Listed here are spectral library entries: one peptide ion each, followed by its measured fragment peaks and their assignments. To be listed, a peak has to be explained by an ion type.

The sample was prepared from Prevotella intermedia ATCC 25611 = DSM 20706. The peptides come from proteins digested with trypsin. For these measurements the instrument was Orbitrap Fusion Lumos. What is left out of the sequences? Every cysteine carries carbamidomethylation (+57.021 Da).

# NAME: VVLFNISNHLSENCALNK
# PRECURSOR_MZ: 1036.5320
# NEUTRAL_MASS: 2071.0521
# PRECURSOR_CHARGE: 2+
[129.102]=378 y1-H2O
[147.113]=260 y1
[171.150]=355 a2
[199.144]=999 b2
[244.131]=138 y2-NH3
[261.157]=628 y2
[312.229]=469 b3
[374.241]=254 y3
[375.203]=259 LFN internal
[880.919]=166 y15^2
[935.431]=478 y8
[937.463]=216 y16^2
[1024.558]=199 b9
[1027.514]=143 prec-H2O^2
[1048.513]=286 y9
[1185.570]=256 y10
[1369.632]=197 y12-NH3
[1386.640]=476 y12
[1613.764]=256 y14
[1743.827]=148 y15-NH3
Probability correct: 99%